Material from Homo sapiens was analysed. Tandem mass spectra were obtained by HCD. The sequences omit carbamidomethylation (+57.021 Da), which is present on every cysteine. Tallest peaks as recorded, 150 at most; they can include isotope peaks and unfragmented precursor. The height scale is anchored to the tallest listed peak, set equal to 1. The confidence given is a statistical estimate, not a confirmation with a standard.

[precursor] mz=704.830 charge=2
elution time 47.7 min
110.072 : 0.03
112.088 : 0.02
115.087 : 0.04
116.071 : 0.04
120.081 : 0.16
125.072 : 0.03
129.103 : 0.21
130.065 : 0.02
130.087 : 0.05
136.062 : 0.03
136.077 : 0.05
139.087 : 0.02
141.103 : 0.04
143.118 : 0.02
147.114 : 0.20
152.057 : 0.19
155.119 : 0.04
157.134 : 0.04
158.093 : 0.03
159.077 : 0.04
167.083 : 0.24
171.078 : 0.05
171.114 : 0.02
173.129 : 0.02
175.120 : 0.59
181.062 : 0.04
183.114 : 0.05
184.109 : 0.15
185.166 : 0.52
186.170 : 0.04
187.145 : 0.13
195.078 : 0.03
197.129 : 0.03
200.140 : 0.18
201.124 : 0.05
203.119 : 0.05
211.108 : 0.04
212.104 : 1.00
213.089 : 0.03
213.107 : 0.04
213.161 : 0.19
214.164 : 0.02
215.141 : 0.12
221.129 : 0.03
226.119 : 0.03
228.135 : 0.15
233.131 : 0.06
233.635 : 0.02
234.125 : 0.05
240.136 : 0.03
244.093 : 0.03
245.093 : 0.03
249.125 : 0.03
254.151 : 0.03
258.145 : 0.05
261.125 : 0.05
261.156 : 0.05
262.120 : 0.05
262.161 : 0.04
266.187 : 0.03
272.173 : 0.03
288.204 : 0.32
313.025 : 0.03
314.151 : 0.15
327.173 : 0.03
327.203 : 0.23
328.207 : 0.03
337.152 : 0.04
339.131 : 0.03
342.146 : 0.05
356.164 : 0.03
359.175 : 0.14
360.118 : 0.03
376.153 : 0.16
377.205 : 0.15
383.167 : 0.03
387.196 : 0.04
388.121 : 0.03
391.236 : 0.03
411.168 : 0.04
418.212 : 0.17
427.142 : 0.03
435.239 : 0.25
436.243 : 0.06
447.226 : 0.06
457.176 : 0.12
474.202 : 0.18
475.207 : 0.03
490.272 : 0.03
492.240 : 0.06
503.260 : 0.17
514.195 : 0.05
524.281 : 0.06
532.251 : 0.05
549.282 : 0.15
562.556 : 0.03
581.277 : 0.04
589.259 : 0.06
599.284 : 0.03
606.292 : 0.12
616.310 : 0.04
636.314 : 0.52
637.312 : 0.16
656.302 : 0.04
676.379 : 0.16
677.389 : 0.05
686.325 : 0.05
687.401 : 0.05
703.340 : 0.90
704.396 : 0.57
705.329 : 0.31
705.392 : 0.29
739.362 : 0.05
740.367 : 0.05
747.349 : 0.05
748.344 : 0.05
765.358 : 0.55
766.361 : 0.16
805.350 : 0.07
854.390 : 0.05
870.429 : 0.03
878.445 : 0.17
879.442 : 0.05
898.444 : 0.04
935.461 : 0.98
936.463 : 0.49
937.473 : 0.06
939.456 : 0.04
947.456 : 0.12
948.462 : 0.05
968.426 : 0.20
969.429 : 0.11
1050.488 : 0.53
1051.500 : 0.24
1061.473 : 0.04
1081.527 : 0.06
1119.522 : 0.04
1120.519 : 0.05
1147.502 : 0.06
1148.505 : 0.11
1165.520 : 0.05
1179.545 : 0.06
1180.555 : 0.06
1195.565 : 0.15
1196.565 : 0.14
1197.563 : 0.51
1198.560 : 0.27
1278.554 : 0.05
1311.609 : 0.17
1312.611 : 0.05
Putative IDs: {"PNFDGLESNPYR": "near certain, 99%"}
Modified residues: none | Chemical formula: C62H89N17O21 | Theoretical neutral mass: 1407.6419 Da | Bonds covered: 10 of 11 | From protein: WD repeat-containing protein 46 (WDR46, O15213)
Labelled peaks: y1 (175.120), y3 (435.239), y4 (549.282), y5 (636.314), y6 (765.358), y7 (878.445), y8 (935.461), y9 (1050.488), y10 (1197.563), y10 2+ (599.284), y11 (1311.609), y11 2+ (656.302), b2 (212.104), b3 (359.175), b4 (474.202), y1-NH3 (158.093), y3-NH3 (418.212), y4-NH3 (532.251), y6-H2O (747.349), y10-H2O (1179.545), b2-NH3 (195.078), b3-NH3 (342.146), b4-NH3 (457.176), b5-NH3 (514.195), a2 (184.109), int. GL-CO (143.118), int. GL (171.114), int. PY-CO (233.131), int. NF-CO (234.125), int. PY (261.125), int. NF (262.120), R-NH3 immonium (112.088), F immonium (120.081), Y immonium (136.077), b2 13C (213.107), y3 13C (436.243), b4 13C (475.207), y5 13C (637.312), y6 13C (766.361), y7 13C (879.442), y8 13C (936.463), y8 13C2 (937.473), y9 13C (1051.500), y10-H2O 13C (1180.555), y10 13C (1198.560), y11 13C (1312.611)